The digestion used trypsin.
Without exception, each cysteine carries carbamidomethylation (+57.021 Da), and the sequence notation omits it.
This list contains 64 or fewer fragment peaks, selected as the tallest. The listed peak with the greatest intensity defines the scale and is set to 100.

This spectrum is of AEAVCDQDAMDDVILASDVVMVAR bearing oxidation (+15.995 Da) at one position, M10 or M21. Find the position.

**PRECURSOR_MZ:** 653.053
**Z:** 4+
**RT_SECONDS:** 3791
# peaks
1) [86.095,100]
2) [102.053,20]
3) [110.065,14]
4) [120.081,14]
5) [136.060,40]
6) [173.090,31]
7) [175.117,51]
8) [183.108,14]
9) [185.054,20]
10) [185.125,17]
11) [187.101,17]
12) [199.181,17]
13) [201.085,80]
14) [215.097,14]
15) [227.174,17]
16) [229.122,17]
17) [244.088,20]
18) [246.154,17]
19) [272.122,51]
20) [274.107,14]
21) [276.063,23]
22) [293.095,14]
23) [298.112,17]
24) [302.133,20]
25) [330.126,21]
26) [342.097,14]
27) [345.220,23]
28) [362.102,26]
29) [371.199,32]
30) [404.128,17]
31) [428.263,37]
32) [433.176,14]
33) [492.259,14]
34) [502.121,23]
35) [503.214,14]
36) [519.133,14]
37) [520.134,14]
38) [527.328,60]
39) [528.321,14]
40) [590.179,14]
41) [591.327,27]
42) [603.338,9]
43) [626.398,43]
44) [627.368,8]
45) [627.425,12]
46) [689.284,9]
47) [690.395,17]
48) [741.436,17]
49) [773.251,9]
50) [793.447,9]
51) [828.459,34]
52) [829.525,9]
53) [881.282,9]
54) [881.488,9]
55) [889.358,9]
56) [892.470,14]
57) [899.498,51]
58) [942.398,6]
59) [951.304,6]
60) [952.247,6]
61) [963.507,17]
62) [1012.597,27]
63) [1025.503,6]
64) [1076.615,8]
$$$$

The modification is placed on M21, which gives AEAVCDQDAMDDVILASDVVM[Oxidation]VAR. y5 at 591.327, y6 at 690.395 and y9 at 963.507 can be explained by M21 but not by M10.

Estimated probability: 99%
Fragment assignments: {"immonium L/I": 86.095, "immonium E": 102.053, "a2": 173.090, "y1": 175.117, "b2": 201.085, "y2-17": 229.122, "y2": 246.154, "b3": 272.122, "ASD internal": 274.107, "SDV internal": 302.133, "DDV internal": 330.126, "y3": 345.220, "MDD internal": 362.102, "b4": 371.199, "CDQ internal": 404.128, "y4-64": 428.263, "y4": 492.259, "y5-64": 527.328, "y5": 591.327, "y6-64": 626.398, "y6": 690.395, "y8-64": 828.459, "b8": 889.358, "y8": 892.470, "y9-64": 899.498, "b9-18": 942.398, "y9": 963.507, "y10": 1076.615}